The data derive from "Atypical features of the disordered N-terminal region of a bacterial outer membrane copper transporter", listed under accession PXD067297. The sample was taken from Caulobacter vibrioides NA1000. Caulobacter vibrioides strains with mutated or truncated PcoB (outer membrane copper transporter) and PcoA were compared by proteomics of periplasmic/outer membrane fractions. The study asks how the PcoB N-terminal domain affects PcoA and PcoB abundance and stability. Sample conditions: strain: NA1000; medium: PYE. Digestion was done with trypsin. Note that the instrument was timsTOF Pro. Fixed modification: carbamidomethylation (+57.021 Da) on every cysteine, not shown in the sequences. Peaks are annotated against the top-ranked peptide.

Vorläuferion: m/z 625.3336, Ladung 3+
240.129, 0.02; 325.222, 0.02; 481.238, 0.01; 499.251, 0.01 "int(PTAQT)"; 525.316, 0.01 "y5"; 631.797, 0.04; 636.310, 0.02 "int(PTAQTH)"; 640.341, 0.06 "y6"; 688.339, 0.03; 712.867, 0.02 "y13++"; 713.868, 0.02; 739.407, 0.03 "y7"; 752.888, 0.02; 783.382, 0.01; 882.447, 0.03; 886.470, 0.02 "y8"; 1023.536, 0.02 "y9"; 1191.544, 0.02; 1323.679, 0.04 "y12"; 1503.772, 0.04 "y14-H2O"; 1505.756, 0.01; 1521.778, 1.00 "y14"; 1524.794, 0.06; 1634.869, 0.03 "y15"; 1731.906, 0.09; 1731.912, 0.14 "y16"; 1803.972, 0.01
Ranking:
1) AAPIPTAQTHFVN[Deamidated]GHALK [confident, 98%]
Elemental formula: C85H132N24O24
Monoisotopic mass: 1872.9846 Da
Mass error: -3.0 ppm
Matched intensity: 79%
Bonds covered: 10 of 17
Protein: Peptide methionine sulfoxide reductase MsrA 1 (msrA1, Q9A9I6)
Location: 21-38
Organism: Caulobacter vibrioides
Residues the ladder does not order: A7-T9, G14-K18